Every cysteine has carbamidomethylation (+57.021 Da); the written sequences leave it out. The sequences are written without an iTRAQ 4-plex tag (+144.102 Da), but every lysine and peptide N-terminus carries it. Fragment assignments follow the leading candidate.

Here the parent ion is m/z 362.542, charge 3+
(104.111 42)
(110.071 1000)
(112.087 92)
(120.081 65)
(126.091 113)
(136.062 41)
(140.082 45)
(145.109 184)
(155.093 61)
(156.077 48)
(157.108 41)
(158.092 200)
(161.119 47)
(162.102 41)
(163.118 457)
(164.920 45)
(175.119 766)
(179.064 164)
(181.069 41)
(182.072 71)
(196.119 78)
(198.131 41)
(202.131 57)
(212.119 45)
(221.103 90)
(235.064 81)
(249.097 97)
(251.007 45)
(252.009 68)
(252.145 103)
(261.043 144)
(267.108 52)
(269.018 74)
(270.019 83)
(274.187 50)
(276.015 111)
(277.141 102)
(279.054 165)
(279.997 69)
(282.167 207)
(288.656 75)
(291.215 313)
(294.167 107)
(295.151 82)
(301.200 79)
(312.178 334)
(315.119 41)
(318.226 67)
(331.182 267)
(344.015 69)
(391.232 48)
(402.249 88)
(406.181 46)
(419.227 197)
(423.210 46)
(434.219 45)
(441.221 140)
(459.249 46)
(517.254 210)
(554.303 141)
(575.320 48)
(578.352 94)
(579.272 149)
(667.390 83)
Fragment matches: 110.071 (immonium H), 112.087 (immonium R-NH3), 145.109 (intact tag), 157.108 (y1-H2O), 158.092 (y1-NH3), 175.119 (y1), 282.167 (b1), 294.167 (y2-H2O), 295.151 (y2-NH3), 312.178 (y2), 391.232 (a2), 419.227 (b2), 423.210 (y3-H2O), 441.221 (y3), 554.303 (y4), 667.390 (y5)
Best candidate: HHLIEHR
Conf.: 0.95
PTMs: only the fixed ones
Elemental formula: C45[13C]3H76N17[15N]O11
Theoretical neutral mass: 1084.6012 Da
Share of listed intensity explained: 45%
Bond coverage: 6 of 6
Order not fixed by the main ion series: none

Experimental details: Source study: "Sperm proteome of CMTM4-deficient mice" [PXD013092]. In terms of species, the sample is from Mus musculus. Conditions of this sample: material: sperm; itraq mix: Cmtm4 knockout and wild type. The protease here was trypsin. Instrument | Q Exactive.